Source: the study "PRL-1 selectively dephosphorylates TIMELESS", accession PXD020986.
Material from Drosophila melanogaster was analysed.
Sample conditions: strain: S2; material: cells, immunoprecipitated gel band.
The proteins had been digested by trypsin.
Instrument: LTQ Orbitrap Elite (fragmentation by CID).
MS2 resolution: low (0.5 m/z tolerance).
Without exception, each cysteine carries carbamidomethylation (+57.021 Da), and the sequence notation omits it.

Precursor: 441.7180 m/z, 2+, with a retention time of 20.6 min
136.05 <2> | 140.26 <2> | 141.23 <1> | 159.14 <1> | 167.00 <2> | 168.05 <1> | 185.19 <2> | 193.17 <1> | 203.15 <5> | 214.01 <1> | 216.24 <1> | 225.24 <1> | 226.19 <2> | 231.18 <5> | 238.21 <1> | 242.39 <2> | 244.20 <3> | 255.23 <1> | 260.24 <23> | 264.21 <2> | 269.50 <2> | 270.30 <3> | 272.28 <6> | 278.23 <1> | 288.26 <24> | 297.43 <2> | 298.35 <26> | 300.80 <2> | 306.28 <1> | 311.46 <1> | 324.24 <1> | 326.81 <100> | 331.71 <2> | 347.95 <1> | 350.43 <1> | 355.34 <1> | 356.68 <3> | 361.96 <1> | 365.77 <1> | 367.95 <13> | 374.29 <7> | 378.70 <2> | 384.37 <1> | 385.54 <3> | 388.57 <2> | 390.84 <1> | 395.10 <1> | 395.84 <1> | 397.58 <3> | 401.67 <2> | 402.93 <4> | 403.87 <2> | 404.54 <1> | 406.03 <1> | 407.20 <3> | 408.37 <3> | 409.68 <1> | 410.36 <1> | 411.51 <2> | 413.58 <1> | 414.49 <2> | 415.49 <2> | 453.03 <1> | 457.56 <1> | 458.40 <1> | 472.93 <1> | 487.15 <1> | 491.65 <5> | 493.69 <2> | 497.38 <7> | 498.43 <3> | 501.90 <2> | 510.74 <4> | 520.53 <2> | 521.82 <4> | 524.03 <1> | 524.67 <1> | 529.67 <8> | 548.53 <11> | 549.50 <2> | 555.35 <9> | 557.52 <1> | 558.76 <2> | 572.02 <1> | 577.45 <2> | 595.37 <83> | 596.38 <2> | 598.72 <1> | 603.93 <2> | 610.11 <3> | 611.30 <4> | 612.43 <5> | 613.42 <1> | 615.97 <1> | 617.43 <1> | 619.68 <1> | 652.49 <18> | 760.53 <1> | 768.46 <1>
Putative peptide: no peptide assigned
Neutral mass: 881.421 Da